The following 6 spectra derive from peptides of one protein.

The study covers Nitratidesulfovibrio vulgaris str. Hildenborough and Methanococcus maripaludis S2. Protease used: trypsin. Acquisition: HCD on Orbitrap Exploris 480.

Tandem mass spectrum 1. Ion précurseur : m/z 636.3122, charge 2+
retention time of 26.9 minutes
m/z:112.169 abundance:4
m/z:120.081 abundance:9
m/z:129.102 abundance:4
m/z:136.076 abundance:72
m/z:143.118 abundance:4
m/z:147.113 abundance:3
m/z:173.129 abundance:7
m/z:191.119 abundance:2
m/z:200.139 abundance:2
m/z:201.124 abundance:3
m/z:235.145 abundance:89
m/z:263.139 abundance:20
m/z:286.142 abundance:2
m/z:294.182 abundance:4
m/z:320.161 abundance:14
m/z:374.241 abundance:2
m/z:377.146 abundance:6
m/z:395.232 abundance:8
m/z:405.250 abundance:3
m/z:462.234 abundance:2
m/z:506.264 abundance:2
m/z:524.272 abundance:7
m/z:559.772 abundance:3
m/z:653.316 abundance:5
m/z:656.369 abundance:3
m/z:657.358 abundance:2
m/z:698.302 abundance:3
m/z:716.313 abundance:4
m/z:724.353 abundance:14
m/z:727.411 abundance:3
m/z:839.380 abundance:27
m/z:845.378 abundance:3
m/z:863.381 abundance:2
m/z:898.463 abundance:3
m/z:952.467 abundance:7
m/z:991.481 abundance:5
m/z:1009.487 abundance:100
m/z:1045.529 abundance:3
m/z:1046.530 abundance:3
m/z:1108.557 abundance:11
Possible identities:
1. YVGLDAEETFK 0.99
Peak assignments: 147.113 (y_1), 294.182 (y_2), 395.232 (y_3), 524.272 (y_4), 653.316 (y_5), 724.353 (y_6), 839.380 (y_7), 952.467 (y_8), 1009.487 (y_9), 1108.557 (y_10), 263.139 (b_2), 320.161 (b_3), 129.102 (y_1-H2O), 506.264 (y_4-H2O), 991.481 (y_9-H2O), 235.145 (a_2), 286.142 (int. GLD), 120.081 (Imm-F), 136.076 (Imm-Y)

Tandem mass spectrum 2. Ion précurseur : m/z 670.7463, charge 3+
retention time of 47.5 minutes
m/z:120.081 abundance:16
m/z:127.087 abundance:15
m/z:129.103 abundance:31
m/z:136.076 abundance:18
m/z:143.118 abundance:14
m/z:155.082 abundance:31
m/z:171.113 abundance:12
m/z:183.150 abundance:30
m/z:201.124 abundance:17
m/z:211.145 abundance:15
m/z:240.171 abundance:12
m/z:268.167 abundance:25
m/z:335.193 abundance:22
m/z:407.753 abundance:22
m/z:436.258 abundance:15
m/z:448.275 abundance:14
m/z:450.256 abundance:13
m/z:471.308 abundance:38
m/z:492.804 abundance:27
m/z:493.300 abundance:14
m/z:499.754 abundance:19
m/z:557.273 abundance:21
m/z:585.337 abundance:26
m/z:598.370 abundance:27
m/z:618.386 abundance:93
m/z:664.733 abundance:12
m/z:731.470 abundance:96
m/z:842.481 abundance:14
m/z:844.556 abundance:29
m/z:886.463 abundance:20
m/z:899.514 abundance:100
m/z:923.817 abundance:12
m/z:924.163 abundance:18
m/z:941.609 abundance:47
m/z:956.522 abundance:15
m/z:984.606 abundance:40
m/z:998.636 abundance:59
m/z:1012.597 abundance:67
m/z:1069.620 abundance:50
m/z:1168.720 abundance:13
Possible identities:
1. LSLRQPFGIGPIIGLITSK 0.99
Peak assignments: 335.193 (y_3), 448.275 (y_4), 618.386 (y_6), 731.470 (y_7), 844.556 (y_8), 941.609 (y_9), 471.308 (y_9^2), 998.636 (y_10), 1168.720 (y_12), 201.124 (b_2), 598.370 (b_5), 842.481 (b_7), 899.514 (b_8), 450.256 (b_8^2), 1012.597 (b_9), 1069.620 (b_10), 129.103 (y_1-H2O), 984.606 (a_9), 664.733 (p-H2O^3), 127.087 (int. GP-CO), 143.118 (int. GI-CO), 155.082 (int. GP), 171.113 (int. GI), 183.150 (int. PI-CO), 211.145 (int. PI), 268.167 (int. IGP), 120.081 (Imm-F)

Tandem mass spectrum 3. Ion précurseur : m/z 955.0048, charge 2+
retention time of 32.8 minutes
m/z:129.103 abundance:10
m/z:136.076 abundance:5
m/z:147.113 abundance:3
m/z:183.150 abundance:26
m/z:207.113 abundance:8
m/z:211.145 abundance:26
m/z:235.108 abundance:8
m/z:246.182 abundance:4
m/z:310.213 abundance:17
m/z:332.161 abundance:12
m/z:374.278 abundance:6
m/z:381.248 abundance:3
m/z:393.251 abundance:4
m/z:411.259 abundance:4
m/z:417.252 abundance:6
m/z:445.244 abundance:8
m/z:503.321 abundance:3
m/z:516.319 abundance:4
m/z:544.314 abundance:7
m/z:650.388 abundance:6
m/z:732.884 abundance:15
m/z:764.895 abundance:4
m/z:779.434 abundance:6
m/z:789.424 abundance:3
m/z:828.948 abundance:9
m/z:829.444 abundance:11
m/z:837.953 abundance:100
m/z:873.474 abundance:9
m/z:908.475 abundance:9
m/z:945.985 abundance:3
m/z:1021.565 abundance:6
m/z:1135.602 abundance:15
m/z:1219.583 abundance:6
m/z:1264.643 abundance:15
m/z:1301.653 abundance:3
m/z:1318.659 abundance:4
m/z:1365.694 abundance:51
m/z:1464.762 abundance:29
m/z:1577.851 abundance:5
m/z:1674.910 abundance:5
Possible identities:
1. YAPIVTENLEEFEKVK 0.99
Peak assignments: 147.113 (y_1), 246.182 (y_2), 374.278 (y_3), 503.321 (y_4), 650.388 (y_5), 779.434 (y_6), 908.475 (y_7), 1021.565 (y_8), 1135.602 (y_9), 1264.643 (y_10), 1365.694 (y_11), 1464.762 (y_12), 732.884 (y_12^2), 1577.851 (y_13), 789.424 (y_13^2), 1674.910 (y_14), 837.953 (y_14^2), 873.474 (y_15^2), 235.108 (b_2), 332.161 (b_3), 445.244 (b_4), 544.314 (b_5), 129.103 (y_1-H2O), 828.948 (y_14-H2O^2), 829.444 (y_14-NH3^2), 207.113 (a_2), 417.252 (a_4), 516.319 (a_5), 183.150 (int. PI-CO), 211.145 (int. PI), 310.213 (int. PIV), 381.248 (int. APIV), 411.259 (int. PIVT), 136.076 (Imm-Y)

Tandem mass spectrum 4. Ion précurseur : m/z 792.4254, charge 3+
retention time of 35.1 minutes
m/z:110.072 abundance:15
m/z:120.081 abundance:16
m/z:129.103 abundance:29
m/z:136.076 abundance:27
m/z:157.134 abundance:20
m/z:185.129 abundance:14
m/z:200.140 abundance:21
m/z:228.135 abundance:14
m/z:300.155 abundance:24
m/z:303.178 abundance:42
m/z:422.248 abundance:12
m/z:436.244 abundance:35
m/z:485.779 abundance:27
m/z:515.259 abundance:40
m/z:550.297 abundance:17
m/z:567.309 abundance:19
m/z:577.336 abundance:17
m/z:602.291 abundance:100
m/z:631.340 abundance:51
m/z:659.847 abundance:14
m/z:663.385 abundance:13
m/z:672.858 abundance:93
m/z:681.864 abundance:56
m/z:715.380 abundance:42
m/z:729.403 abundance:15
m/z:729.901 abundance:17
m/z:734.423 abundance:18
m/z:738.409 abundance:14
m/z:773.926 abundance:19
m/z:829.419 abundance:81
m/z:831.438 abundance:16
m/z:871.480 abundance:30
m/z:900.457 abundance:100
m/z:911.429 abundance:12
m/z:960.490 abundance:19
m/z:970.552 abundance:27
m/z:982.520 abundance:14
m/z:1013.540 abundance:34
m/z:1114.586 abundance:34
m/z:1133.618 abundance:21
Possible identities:
1. ALDIHLAHVYQTLANISPDGAR 0.99
Peak assignments: 303.178 (y_3), 515.259 (y_5), 602.291 (y_6), 715.380 (y_7), 829.419 (y_8), 900.457 (y_9), 1013.540 (y_10), 1114.586 (y_11), 185.129 (b_2), 300.155 (b_3), 550.297 (b_5), 663.385 (b_6), 734.423 (b_7), 871.480 (b_8), 436.244 (b_8^2), 970.552 (b_9), 485.779 (b_9^2), 1133.618 (b_10), 567.309 (b_10^2), 631.340 (b_11^2), 681.864 (b_12^2), 738.409 (b_13^2), 773.926 (b_14^2), 672.858 (b_12-H2O^2), 729.403 (b_13-H2O^2), 157.134 (a_2), 200.140 (int. NI-CO), 228.135 (int. NI), 110.072 (Imm-H), 136.076 (Imm-Y), 729.901 (b_13-H2O^2 M+1)

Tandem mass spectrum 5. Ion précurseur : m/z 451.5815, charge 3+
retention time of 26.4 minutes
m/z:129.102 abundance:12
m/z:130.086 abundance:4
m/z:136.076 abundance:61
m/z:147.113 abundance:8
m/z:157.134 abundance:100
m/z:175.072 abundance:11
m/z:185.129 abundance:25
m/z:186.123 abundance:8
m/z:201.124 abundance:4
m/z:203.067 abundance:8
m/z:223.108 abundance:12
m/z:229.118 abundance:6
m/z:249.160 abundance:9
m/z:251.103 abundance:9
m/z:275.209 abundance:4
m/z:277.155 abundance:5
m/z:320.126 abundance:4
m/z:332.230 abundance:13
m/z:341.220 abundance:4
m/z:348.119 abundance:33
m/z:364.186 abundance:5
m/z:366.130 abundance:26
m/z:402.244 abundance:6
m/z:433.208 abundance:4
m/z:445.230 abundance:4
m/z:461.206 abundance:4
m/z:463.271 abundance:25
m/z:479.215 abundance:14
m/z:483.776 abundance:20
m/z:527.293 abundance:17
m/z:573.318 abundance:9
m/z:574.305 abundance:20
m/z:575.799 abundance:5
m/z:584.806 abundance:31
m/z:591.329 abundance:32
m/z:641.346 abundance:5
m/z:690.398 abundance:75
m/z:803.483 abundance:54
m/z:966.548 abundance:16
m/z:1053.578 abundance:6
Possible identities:
1. ALDSYLVQMGKK 0.99
Peak assignments: 147.113 (y_1), 275.209 (y_2), 332.230 (y_3), 463.271 (y_4), 591.329 (y_5), 690.398 (y_6), 803.483 (y_7), 402.244 (y_7^2), 966.548 (y_8), 483.776 (y_8^2), 1053.578 (y_9), 527.293 (y_9^2), 584.806 (y_10^2), 641.346 (y_11^2), 185.129 (b_2), 129.102 (y_1-H2O), 130.086 (y_1-NH3), 574.305 (y_5-NH3), 575.799 (y_10-H2O^2), 157.134 (a_2), 175.072 (int. DS-CO), 186.123 (int. GK), 201.124 (int. LD-CO), 203.067 (int. DS), 223.108 (int. SY-CO), 229.118 (int. LD), 249.160 (int. YL-CO), 251.103 (int. SY), 277.155 (int. YL), 341.220 (int. LVQ), 348.119 (int. DSY-H2O), 364.186 (int. SYL), 366.130 (int. DSY), 479.215 (int. LDSY), 136.076 (Imm-Y)

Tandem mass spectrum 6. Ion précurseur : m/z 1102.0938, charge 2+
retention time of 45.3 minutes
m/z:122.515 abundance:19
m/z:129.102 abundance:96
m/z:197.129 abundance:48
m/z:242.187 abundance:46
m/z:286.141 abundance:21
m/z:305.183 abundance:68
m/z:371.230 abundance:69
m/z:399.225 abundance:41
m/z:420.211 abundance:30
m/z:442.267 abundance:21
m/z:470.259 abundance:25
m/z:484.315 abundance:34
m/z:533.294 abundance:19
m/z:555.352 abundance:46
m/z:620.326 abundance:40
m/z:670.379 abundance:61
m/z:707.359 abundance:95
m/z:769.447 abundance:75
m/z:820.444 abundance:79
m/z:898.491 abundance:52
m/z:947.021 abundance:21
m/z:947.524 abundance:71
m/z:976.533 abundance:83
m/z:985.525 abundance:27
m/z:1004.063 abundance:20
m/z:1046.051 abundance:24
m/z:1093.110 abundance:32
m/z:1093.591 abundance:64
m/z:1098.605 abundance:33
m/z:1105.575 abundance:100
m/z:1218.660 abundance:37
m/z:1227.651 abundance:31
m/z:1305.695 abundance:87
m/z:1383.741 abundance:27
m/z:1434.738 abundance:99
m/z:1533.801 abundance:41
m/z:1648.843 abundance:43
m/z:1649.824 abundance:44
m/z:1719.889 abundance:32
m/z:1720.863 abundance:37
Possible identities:
1. LKELADVESIEGVISSLDGTK 0.99
Peak assignments: 305.183 (y_3), 420.211 (y_4), 533.294 (y_5), 620.326 (y_6), 707.359 (y_7), 820.444 (y_8), 976.533 (y_10), 1105.575 (y_11), 1218.660 (y_12), 1305.695 (y_13), 1434.738 (y_14), 1533.801 (y_15), 1648.843 (y_16), 242.187 (b_2), 371.230 (b_3), 484.315 (b_4), 555.352 (b_5), 670.379 (b_6), 769.447 (b_7), 898.491 (b_8), 985.525 (b_9), 1098.605 (b_10), 1227.651 (b_11), 1383.741 (b_13), 129.102 (y_1-H2O), 286.141 (int. ADV), 399.225 (int. LADV), 442.267 (int. KELA)

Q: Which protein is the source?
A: A-type ATP synthase subunit C (atpC, Q6LYE9, Methanococcus maripaludis).

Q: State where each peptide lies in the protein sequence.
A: ALDIHLAHVYQTLANISPDGAR (109-130), YVGLDAEETFK (153-163), LKELADVESIEGVISSLDGTK (288-308), YAPIVTENLEEFEKVK (309-324), ALDSYLVQMGKK (332-343), LSLRQPFGIGPIIGLITSK (344-362).

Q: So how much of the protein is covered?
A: Coverage = 101/391 residues = 26%.